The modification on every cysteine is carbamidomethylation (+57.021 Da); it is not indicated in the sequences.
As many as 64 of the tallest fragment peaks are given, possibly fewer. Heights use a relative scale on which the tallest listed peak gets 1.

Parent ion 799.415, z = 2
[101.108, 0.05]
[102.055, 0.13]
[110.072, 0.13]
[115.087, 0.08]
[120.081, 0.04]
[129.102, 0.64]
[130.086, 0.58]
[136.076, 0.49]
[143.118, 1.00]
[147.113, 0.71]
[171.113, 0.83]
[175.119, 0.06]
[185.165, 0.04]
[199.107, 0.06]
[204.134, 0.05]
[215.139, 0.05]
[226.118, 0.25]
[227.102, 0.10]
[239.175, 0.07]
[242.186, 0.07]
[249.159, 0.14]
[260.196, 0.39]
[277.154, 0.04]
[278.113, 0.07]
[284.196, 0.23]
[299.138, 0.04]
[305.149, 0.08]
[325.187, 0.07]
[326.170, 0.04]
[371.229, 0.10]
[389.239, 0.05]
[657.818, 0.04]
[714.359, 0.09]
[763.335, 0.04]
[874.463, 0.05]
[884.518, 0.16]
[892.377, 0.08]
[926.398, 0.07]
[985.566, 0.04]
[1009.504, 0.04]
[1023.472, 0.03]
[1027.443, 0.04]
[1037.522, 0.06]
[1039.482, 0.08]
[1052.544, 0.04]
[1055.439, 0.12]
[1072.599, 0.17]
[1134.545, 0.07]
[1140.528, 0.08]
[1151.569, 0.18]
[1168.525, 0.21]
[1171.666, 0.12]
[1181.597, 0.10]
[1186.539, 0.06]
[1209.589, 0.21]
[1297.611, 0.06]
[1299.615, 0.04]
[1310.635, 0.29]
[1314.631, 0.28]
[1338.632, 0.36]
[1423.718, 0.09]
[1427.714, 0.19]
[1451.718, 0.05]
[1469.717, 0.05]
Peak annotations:
| m/z | ion |
|---|---|
| 147.11 | y1 +K |
| 260.20 | y2 +L |
| 389.24 | y3 +E |
| 874.46 | y7 |
| 1037.52 | y8 +Y |
| 1151.57 | y9 +N |
| 1314.63 | y10 +Y |
| 657.82 | y10^2+ |
| 1427.71 | y11 +L |
| 714.36 | y11^2+ |
| 171.11 | b2 +AV |
| 284.20 | b3 +L |
| 1009.50 | b8 |
| 1209.59 | b10 +AE |
| 1338.63 | b11 +E |
| 1451.72 | b12 +L |
| 129.10 | y1-H2O |
| 130.09 | y1-NH3 |
| 242.19 | y2-H2O |
| 371.23 | y3-H2O |
| 1134.55 | y9-NH3 |
| 1297.61 | y10-NH3 |
| 143.12 | a2 |
| 1181.60 | a10 |
| 1310.64 | a11 |
| 1423.72 | a12 |
| 249.16 | LY-CO internal |
| 277.15 | LY internal |
| 278.11 | YN internal |
| 101.11 | Imm-K |
| 102.06 | Imm-E |
| 136.08 | Imm-Y |
Candidate: AVLYNYREAEELK, probability 99%
Mods: none | Molecular formula: C72H112N18O23 | Theoretical neutral mass: 1596.8148 Da | Share of listed intensity explained: 75% | Backbone bonds with an ion: 9 of 12 | Protein: Complement C3 (C3, A0A9L0RG95) | Taxon: Equus caballus | Observed mass: 1596.815 Da | Residues the ladder does not order: A1-V2, R7-E8, A9-E10
Likely also present: KAPQVSTPTLVEIGR [z=2] - y1 175.12, y8 884.52, y9 985.57, y10 1072.60, y11 1171.67

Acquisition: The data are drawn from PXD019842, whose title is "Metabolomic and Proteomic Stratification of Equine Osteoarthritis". Biological source: Equus caballus. For digestion, trypsin was used. The mass spectrometer used for acquisition was Q Exactive.